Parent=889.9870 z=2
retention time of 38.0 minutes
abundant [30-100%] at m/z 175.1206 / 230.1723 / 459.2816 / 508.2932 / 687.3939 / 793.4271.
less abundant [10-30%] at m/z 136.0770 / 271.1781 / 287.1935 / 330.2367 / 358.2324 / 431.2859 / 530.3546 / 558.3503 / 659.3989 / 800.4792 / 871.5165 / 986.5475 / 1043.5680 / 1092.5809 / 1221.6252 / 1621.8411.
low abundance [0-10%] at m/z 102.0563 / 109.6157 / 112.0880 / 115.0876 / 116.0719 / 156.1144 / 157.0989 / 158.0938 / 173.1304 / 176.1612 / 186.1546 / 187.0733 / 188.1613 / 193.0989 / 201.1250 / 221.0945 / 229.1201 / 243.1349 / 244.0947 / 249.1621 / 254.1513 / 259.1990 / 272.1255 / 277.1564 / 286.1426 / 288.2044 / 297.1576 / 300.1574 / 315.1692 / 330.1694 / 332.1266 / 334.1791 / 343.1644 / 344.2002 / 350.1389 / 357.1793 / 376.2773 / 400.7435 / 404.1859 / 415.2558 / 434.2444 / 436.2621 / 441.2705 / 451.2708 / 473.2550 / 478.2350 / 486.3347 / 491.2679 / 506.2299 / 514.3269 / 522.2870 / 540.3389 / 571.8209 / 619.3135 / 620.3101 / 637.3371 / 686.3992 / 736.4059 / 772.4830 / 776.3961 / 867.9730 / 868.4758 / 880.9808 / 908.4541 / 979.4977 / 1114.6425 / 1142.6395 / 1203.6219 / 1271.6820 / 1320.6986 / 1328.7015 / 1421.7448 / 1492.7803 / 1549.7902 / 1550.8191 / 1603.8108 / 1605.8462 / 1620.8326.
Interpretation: (+229.16)-GATVELADGVEGYLR (confidence 99%)
Chemical formula: C75[13C]4H128N19[15N]O26
Mass error: +10.2 ppm
Bond coverage: 14 of 14
Residues whose order the peaks leave open: none
Ion assignments: y1 (175.1206), y2 (288.2044), y3 (451.2708), y4 (508.2932), y5 (637.3371), y6 (736.4059), y7 (793.4271), y8 (908.4541), y9 (979.4977), y10 (1092.5809), y11 (1221.6252), y12 (1320.6986), y13 (1421.7448), y14 (1492.7803), b1 (287.1935), b2 (358.2324), b3 (459.2816), b4 (558.3503), b5 (687.3939), b6 (800.4792), b7 (871.5165), b8 (986.5475), b9 (1043.5680), b10 (1142.6395), b11 (1271.6820), b12 (1328.7015), y1-NH3 (158.0938), y2-NH3 (271.1781), y3-NH3 (434.2444), y4-NH3 (491.2679), y5-NH3 (620.3101), y7-NH3 (776.3961), y11-H2O (1203.6219), b3-H2O (441.2705), b4-H2O (540.3389), a1 (259.1990), a2 (330.2367), a3 (431.2859), a4 (530.3546), a5 (659.3989), a6 (772.4830), a10 (1114.6425), p-H2O++ (880.9808), int. GV (157.0989), int. TV-CO (173.1304), int. AD (187.0733), int. GY-CO (193.0989), int. TV (201.1250), int. GY (221.0945), int. VE (229.1201), int. EL (243.1349), int. ADG (244.0947), int. YL-CO (249.1621), int. DGV (272.1255), int. YL (277.1564), int. GVE (286.1426), int. LAD (300.1574), int. TVE (330.1694), int. EGY-H2O (332.1266), int. GYL (334.1791), int. ADGV (343.1644), int. EGY (350.1389), int. LADG (357.1793), Imm-E (102.0563), Imm-R-NH3 (112.0880), Imm-Y (136.0770), intact tag (230.1723)

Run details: A single TMT-labelled proteomics run of an Erwinia sample, apparently testing acquisition settings (Top10 HCD, isolation width 2, stepped collision energy 45, 60 min gradient). Protease: trypsin. Ion dissociation was performed by HCD.